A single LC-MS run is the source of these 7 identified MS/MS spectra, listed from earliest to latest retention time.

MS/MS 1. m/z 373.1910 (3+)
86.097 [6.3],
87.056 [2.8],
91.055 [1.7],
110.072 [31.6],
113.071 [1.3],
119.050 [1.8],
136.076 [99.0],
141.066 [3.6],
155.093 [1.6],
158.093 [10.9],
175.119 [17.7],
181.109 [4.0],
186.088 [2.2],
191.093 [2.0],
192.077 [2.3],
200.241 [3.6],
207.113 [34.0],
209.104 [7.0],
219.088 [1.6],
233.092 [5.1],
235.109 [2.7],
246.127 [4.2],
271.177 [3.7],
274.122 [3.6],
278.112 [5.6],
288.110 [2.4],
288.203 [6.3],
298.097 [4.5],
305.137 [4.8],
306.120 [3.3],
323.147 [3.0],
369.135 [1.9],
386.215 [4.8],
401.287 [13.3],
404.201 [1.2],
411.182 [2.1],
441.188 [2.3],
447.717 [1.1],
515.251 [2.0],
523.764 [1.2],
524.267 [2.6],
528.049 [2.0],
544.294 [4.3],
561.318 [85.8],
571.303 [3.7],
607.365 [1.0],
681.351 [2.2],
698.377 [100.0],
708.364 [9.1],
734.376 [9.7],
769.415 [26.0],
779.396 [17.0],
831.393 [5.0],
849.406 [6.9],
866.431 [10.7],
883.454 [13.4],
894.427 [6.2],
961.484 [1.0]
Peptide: AYNAHC[Carbamidomethyl]ILR
Probability: 0.99
Close rivals: nothing close
Calculated mass: 1116.5498 Da | Intensity explained: 83% | Cleavages seen: 8 of 8
Matched peaks: 86.097 (imm. L/I) | 87.056 (imm. N) | 110.072 (imm. H) | 136.076 (imm. Y) | 158.093 (y1-NH3) | 175.119 (y1) | 181.109 (AH-CO internal) | 186.088 (NA internal) | 207.113 (a2) | 209.104 (AH internal) | 235.109 (b2) | 246.127 (C[Carbamidomethyl]I-CO internal) | 271.177 (y2-NH3) | 274.122 (C[Carbamidomethyl]I internal) | 278.112 (YN internal) | 288.203 (y2) | 298.097 (HC[Carbamidomethyl] internal) | 323.147 (NAH internal) | 369.135 (AHC[Carbamidomethyl] internal) | 401.287 (y3) | 411.182 (HC[Carbamidomethyl]I internal) | 515.251 (y8-NH3²⁺) | 523.764 (y8²⁺) | 524.267 (HC[Carbamidomethyl]IL internal) | 544.294 (y4-NH3) | 561.318 (y4) | 681.351 (y5-NH3) | 698.377 (y5) | 769.415 (y6) | 866.431 (y7-NH3) | 883.454 (y7)

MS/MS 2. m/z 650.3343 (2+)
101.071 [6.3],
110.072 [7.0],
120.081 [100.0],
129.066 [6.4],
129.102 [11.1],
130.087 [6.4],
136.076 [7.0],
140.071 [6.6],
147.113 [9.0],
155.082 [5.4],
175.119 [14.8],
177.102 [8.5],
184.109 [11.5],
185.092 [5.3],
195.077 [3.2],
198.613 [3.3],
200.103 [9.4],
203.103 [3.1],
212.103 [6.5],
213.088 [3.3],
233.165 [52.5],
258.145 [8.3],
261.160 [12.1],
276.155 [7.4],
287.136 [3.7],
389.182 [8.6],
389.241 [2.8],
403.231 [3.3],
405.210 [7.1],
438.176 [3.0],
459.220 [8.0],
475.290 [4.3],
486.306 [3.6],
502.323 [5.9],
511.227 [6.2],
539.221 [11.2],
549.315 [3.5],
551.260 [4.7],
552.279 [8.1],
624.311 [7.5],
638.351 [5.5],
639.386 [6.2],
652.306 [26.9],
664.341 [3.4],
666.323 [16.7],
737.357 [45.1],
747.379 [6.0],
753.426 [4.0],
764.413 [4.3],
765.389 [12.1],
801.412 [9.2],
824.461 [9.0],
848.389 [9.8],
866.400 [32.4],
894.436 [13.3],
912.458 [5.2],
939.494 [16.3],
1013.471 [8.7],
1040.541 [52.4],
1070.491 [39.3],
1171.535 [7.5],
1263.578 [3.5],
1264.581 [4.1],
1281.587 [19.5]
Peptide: AGAADLYYTQVK
Probability: 0.90
Close rivals: nothing close
Calculated mass: 1298.6507 Da | Intensity explained: 10% | Cleavages seen: 6 of 11
Matched peaks: 101.071 (a2) | 129.066 (b2) | 129.102 (y1-H2O) | 130.087 (y1-NH3) | 136.076 (imm. Y) | 147.113 (y1) | 200.103 (b3) | 475.290 (y4) | 638.351 (y5) | 801.412 (y6)
Probable co-eluting peptide: QTGFEANFTER/2 at m/z 650.30, with 175.119 (y1) | 287.136 (b3) | 405.210 (y3) | 552.279 (y4) | 666.323 (y5) | 737.357 (y6) | 866.400 (y7) | 1013.471 (y8) | 1070.491 (y9) | 1171.535 (y10)

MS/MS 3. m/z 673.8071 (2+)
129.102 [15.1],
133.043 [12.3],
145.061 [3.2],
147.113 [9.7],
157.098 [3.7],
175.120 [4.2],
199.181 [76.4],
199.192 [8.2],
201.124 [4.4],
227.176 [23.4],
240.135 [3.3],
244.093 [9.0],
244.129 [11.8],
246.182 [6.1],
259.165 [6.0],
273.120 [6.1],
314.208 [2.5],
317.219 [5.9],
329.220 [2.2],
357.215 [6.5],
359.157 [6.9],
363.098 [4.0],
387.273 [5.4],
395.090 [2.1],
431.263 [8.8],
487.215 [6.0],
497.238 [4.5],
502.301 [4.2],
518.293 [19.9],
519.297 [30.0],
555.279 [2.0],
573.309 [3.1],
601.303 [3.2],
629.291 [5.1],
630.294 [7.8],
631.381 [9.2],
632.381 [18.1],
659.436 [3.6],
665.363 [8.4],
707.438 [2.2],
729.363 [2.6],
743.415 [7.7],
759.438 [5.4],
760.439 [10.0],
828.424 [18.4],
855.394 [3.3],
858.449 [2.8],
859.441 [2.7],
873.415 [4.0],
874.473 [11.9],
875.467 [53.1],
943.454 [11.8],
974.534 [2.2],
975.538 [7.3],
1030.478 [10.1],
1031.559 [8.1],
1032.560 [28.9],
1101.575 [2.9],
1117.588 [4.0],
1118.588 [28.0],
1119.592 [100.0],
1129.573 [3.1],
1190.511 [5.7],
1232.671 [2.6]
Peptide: GVC[Carbamidomethyl]SDYYDVIR
Probability: 0.90
Close rivals: nothing close
Calculated mass: 1345.5973 Da | Intensity explained: 14% | Cleavages seen: 8 of 10
Matched peaks: 129.102 (a2) | 133.043 (imm. C(cam)) | 157.098 (b2) | 175.120 (y1) | 387.273 (y3) | 502.301 (y4) | 665.363 (y5) | 828.424 (y6) | 943.454 (y7) | 1030.478 (y8) | 1190.511 (y9)
Probable co-eluting peptide: LLSGVDQISNAVK/2 at m/z 672.38, with 147.113 (y1) | 227.176 (b2) | 246.182 (y2) | 314.208 (b3) | 317.219 (y3) | 431.263 (y4) | 518.293 (y5) | 631.381 (y6) | 759.438 (y7) | 1117.588 (y11)

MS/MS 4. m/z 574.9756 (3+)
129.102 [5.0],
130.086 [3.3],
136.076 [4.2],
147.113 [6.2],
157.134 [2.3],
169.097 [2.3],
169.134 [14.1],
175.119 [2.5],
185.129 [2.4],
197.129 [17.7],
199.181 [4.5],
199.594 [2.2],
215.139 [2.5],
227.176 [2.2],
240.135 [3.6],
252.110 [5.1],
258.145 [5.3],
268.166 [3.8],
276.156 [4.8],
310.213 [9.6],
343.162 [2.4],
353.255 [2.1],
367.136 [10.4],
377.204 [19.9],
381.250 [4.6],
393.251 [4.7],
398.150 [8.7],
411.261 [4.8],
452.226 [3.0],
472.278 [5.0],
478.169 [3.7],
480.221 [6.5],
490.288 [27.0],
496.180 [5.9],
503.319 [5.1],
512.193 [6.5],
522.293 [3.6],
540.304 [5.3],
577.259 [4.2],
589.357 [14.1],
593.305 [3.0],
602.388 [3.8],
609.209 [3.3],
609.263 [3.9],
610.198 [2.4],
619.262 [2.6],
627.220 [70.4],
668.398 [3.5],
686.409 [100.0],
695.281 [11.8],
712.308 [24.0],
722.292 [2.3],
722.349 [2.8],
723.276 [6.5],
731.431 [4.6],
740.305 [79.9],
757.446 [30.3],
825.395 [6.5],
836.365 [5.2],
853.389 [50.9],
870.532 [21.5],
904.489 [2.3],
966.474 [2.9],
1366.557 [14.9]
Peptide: MEHNDIIIAPVLTEK
Probability: 0.99
Close rivals: nothing close
Calculated mass: 1721.9022 Da | Intensity explained: 88% | Cleavages seen: 12 of 14
Matched peaks: 129.102 (y1-H2O) | 130.086 (y1-NH3) | 147.113 (y1) | 157.134 (IA-CO internal) | 169.097 (AP internal) | 169.134 (PV-CO internal) | 185.129 (IA internal) | 197.129 (PV internal) | 199.181 (II-CO internal) | 215.139 (LT internal) | 227.176 (II internal) | 252.110 (HN internal) | 258.145 (y2-H2O) | 268.166 (APV internal) | 276.156 (y2) | 310.213 (PVL internal) | 343.162 (NDI internal) | 367.136 (HND internal) | 377.204 (y3) | 381.250 (IAPV internal) | 398.150 (b3) | 411.261 (PVLT internal) | 472.278 (y4-H2O) | 480.221 (HNDI internal) | 490.288 (y4) | 496.180 (EHND internal) | 512.193 (b4) | 540.304 (PVLTE internal) | 589.357 (y5) | 609.209 (b5-H2O) | 610.198 (b5-NH3) | 627.220 (b5) | 668.398 (y6-H2O) | 686.409 (y6) | 712.308 (a6) | 722.292 (b6-H2O) | 723.276 (b6-NH3) | 740.305 (b6) | 757.446 (y7) | 825.395 (a7) | 836.365 (b7-NH3) | 853.389 (b7) | 870.532 (y8) | 966.474 (b8)

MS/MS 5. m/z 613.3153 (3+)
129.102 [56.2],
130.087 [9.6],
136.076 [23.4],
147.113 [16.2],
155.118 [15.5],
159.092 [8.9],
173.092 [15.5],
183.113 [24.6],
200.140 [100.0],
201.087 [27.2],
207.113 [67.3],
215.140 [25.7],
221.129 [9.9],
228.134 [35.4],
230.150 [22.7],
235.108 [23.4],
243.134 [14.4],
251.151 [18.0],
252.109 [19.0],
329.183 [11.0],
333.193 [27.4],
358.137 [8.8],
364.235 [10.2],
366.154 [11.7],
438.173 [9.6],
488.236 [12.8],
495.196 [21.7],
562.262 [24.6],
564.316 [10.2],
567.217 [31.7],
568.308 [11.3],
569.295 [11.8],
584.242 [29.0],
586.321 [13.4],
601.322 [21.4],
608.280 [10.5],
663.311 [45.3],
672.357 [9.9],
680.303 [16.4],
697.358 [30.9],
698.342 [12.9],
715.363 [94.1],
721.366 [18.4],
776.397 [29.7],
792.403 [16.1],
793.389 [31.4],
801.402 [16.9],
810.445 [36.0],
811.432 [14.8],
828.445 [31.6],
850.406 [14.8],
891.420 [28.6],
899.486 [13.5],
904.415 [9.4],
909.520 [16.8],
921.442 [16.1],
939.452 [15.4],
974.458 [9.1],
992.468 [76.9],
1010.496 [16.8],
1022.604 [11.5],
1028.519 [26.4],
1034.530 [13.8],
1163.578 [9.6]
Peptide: NLTKEEIAELLHNNEA
Probability: 0.99
Close rivals: nothing close
Calculated mass: 1836.9218 Da | Intensity explained: 51% | Cleavages seen: 8 of 15
Matched peaks: 200.140 (a2) | 201.087 (y2-H2O) | 215.140 (LT internal) | 228.134 (b2) | 230.150 (TK internal) | 243.134 (EI internal) | 251.151 (LH internal) | 252.109 (HN internal) | 329.183 (b3) | 358.137 (NNE internal) | 364.235 (LLH internal) | 366.154 (HNN internal) | 488.236 (TKEE internal) | 495.196 (HNNE internal) | 567.217 (y5-NH3) | 568.308 (b5-H2O) | 569.295 (b5-NH3) | 584.242 (y5) | 586.321 (b5) | 680.303 (y6-NH3) | 697.358 (b6-H2O) | 698.342 (b6-NH3) | 715.363 (b6) | 792.403 (y7-H2O) | 793.389 (y7-NH3) | 828.445 (b7) | 899.486 (b8) | 921.442 (y8-H2O) | 939.452 (y8) | 1010.496 (y9) | 1028.519 (b9)
Probable co-eluting peptide: SFTDITGGDWK/2 at m/z 613.79, with 147.113 (y1) | 235.108 (b2) | 333.193 (y2) | 562.262 (y5) | 663.311 (y6) | 776.397 (y7) | 891.420 (y8) | 992.468 (y9)

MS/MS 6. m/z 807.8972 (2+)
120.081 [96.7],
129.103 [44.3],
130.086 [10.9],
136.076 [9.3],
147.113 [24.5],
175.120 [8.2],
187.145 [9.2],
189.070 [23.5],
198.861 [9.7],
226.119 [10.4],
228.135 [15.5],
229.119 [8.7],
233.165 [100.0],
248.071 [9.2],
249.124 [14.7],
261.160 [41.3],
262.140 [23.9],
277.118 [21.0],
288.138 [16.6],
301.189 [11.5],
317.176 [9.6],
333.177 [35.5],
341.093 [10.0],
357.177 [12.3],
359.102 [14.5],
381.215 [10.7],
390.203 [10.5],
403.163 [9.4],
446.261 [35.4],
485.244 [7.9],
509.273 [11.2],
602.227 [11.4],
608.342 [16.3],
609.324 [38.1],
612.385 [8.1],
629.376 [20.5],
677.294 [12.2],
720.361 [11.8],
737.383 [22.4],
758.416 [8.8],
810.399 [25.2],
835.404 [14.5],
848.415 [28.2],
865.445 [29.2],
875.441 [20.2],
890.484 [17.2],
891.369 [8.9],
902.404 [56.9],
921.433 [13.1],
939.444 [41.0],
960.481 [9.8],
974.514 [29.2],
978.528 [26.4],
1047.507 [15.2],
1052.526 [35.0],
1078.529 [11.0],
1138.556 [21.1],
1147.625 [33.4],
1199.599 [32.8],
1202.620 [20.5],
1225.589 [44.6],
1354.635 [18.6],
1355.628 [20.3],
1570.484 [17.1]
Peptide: LFESC[Carbamidomethyl]LQQYLADK
Probability: 0.99
Close rivals: nothing close
Calculated mass: 1613.7759 Da | Intensity explained: 52% | Cleavages seen: 11 of 12
Matched peaks: 120.081 (imm. F) | 129.103 (y1-H2O) | 130.086 (y1-NH3) | 136.076 (imm. Y) | 147.113 (y1) | 233.165 (a2) | 248.071 (SC[Carbamidomethyl] internal) | 249.124 (FE-CO internal) | 261.160 (b2) | 262.140 (y2) | 277.118 (FE internal) | 333.177 (y3) | 390.203 (b3) | 446.261 (y4) | 609.324 (y5) | 720.361 (y6-NH3) | 737.383 (y6) | 848.415 (y7-NH3) | 865.445 (y7) | 978.528 (y8) | 1138.556 (y9) | 1225.589 (y10) | 1354.635 (y11) | 1355.628 (y11 isotope)
Probable co-eluting peptide: MGVEFIESDVQSFK/2 at m/z 808.39, with 189.070 (b2) | 288.138 (b3) | 381.215 (y3) | 509.273 (y4) | 608.342 (y5) | 810.399 (y7) | 939.444 (y8) | 1052.526 (y9) | 1199.599 (y10)

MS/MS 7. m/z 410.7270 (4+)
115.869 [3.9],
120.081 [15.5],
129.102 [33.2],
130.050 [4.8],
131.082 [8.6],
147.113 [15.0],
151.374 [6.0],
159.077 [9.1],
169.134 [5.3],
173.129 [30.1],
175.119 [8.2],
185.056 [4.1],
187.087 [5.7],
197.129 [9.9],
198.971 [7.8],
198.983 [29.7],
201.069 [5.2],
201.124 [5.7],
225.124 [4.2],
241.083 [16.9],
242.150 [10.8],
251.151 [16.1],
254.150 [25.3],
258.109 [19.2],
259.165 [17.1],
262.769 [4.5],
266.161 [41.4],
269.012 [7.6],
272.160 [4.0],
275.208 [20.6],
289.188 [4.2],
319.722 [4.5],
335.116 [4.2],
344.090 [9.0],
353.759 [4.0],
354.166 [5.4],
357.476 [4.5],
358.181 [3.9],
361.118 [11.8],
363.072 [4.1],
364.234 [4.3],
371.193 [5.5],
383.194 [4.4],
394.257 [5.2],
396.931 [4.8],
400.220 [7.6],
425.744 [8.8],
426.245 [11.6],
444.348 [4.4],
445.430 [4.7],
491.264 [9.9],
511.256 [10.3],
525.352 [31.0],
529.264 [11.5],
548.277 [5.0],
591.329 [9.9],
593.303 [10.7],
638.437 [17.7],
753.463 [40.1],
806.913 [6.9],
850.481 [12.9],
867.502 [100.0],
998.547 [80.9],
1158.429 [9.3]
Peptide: ASIQEIMNDLLHKK
Probability: 0.99
Close rivals: nothing close
Calculated mass: 1638.8763 Da | Intensity explained: 70% | Cleavages seen: 11 of 13
Matched peaks: 129.102 (y1-H2O) | 131.082 (a2) | 147.113 (y1) | 159.077 (b2) | 173.129 (SI-CO internal) | 201.124 (SI internal) | 242.150 (IQ internal) | 251.151 (LH internal) | 254.150 (b3-H2O) | 258.109 (QE internal) | 266.161 (HK internal) | 272.160 (b3) | 275.208 (y2) | 319.722 (y5²⁺) | 361.118 (MND internal) | 364.234 (LLH internal) | 371.193 (IQE internal) | 383.194 (b4-NH3) | 394.257 (y3-H2O) | 400.220 (b4) | 425.744 (y7-NH3²⁺) | 491.264 (y8-NH3²⁺) | 511.256 (b5-H2O) | 525.352 (y4) | 529.264 (b5) | 638.437 (y5) | 753.463 (y6) | 850.481 (y7-NH3) | 867.502 (y7) | 998.547 (y8)

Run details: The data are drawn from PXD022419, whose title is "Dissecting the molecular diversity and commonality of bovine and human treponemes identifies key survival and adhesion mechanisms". Sample conditions: organism: Treponema phagedenis; material: cell pellet. Cleavage enzyme: trypsin. These spectra were measured on Q Exactive.